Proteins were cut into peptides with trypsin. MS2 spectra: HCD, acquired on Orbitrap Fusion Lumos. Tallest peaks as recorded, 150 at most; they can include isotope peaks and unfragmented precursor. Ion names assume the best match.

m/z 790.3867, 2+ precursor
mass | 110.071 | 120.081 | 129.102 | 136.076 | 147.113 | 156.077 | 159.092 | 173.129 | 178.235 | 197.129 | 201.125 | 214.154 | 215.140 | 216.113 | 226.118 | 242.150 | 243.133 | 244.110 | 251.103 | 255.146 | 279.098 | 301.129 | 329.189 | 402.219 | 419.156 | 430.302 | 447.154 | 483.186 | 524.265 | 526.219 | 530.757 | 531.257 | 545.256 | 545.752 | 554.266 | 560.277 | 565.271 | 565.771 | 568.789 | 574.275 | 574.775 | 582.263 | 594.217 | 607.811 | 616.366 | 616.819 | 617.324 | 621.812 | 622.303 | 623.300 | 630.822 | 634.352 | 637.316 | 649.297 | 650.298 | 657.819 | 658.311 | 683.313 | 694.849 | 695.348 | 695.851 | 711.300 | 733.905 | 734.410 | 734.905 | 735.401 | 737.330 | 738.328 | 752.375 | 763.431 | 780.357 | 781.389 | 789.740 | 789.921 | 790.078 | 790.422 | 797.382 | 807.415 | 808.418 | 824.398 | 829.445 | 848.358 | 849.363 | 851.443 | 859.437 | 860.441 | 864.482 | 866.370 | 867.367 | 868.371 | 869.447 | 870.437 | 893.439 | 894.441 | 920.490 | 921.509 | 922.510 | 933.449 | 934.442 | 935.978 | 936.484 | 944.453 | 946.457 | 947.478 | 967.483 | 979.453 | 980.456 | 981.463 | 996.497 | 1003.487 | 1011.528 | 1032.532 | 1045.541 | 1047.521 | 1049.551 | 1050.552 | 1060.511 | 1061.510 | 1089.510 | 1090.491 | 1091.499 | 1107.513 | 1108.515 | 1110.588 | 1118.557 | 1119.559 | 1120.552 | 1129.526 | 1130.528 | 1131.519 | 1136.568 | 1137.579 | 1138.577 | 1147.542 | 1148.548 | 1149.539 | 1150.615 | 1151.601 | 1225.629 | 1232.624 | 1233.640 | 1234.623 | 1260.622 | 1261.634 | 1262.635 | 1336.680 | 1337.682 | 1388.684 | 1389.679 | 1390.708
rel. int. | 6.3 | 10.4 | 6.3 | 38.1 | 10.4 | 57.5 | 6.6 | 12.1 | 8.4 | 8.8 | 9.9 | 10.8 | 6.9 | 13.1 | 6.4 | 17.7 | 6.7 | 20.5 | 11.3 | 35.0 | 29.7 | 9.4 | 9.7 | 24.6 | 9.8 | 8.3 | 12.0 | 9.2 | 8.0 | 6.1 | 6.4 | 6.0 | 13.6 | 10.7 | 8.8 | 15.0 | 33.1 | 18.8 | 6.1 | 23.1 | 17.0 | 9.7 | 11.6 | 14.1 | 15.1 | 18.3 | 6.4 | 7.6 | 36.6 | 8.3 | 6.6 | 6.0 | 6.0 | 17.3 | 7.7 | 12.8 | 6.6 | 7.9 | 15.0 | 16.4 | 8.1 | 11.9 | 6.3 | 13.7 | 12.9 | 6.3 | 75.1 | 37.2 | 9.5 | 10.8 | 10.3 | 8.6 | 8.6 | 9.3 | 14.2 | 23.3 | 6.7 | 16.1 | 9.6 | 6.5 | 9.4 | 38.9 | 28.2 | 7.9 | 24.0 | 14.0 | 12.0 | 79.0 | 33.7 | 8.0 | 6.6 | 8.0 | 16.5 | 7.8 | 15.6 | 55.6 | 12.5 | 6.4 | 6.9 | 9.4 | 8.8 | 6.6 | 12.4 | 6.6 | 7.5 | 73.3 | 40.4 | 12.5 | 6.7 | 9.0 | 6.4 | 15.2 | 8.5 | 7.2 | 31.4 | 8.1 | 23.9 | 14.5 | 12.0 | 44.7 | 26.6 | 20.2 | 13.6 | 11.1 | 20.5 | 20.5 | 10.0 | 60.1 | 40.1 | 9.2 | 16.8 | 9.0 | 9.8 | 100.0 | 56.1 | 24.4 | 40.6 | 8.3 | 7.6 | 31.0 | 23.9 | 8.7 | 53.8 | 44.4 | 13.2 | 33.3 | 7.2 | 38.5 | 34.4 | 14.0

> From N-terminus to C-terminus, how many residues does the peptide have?
A total of 15 residues.

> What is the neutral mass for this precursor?
1578.759 Da, the result of (m/z minus 1.00728) times 2.

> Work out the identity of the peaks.
147.113 -> y1 +K; 430.302 -> y4 +GLL; 616.366 -> y6 +GE; 763.431 -> y7 +F; 864.482 -> y8 +T; 921.509 -> y9 +G; 1049.551 -> y10 +Q; 1150.615 -> y11 +T; 1336.680 -> y13 +GE; 244.110 -> b2 +GW; 301.129 -> b3 +G; 129.102 -> y1-H2O; 1032.532 -> y10-NH3; 216.113 -> a2; 781.389 -> p-H2O++; 120.081 -> Imm-F; 159.092 -> Imm-W; 922.510 -> y9 13C; 1050.552 -> y10 13C; 1337.682 -> y13 13C

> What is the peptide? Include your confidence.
{"GWGETQGTFGEGLLK": "fairly confident"}

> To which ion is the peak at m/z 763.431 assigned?
The signal at m/z 763.431 is annotated y7: the last 7 residues (FGEGLLK), charge 1+.